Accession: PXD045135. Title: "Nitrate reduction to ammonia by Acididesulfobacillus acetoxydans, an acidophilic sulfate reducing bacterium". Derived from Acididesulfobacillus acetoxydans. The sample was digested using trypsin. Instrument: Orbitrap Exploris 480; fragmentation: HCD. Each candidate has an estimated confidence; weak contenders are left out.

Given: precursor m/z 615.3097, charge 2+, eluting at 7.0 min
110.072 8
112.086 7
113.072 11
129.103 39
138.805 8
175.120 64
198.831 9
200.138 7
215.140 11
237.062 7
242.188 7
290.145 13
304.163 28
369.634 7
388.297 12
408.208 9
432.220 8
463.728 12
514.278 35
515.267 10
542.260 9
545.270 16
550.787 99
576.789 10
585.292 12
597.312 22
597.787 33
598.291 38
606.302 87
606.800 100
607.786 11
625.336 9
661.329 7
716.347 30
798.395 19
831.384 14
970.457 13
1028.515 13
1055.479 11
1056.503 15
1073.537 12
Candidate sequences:
1. EIRDFHQER: 99%
Mods: none; Formula: C52H80N18O17; Mass error: +8.1 ppm; Bonds covered: 7 of 8; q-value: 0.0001; From protein: Glutamate mutase epsilon subunit (glmE, A0A8S0VVH7); Species: Acididesulfobacillus acetoxydans; Measured neutral mass: 1228.605 Da; Order not fixed by the main ion series: I2-R3
Marked peaks: 606.800 is parent-NH3²⁺ | 550.787 is y8²⁺ | 606.302 is parent-H2O²⁺ | 175.120 is y1 | 716.347 is y5 | 304.163 is y2 | 798.395 is b6 | 831.384 is y6 | 970.457 is y7-NH3 | 463.728 is b7²⁺ | 1055.479 is b8 | 215.140 is a2 | 542.260 is y8-NH3²⁺ | 110.072 is imm H | 432.220 is y3 | 661.329 is b5 | 112.086 is imm R-NH3